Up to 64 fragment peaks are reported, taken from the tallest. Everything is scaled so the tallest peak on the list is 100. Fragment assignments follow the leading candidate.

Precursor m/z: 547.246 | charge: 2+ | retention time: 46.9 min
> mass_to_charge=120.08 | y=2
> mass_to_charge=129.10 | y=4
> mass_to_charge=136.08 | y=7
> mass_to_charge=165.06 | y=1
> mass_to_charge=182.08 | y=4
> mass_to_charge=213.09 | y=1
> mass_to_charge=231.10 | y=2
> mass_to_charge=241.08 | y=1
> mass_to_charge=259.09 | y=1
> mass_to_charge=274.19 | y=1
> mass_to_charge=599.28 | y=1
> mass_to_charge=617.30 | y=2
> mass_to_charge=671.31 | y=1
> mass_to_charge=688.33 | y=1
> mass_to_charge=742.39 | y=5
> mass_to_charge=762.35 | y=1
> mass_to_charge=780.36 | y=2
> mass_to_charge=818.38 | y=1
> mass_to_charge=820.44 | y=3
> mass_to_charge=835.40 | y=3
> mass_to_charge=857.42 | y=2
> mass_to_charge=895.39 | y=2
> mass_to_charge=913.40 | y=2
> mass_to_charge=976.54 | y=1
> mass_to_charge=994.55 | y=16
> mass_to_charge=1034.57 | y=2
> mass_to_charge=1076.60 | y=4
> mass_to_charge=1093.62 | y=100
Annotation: 120.08 -> imm F, 136.08 -> imm Y, 182.08 -> y1, 231.10 -> a2, 241.08 -> b2-H2O, 259.09 -> b2, 617.30 -> b5-H2O, 671.31 -> y5-NH3, 688.33 -> y5, 780.36 -> b6-H2O, 818.38 -> y6-NH3, 835.40 -> y6, 895.39 -> b7-NH3
Peptide: EEFKTYNY
Match confidence: 0.90
PTMs: none | Formula: C51H68N10O17 | Theoretical neutral mass: 1092.4764 Da | Share of listed intensity explained: 18% | Backbone bonds with an ion: 3 of 7 | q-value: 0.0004 | Neutral mass: 1092.477 Da

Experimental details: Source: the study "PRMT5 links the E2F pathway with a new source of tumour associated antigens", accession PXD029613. The sample was obtained from Homo sapiens. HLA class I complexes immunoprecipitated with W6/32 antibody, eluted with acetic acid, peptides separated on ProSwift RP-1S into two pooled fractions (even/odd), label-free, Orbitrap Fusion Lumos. Sample conditions: strain: HCT116; material: colon cancer cells. No protease step here; the peptides were measured undigested. These spectra were measured on Orbitrap Fusion Lumos.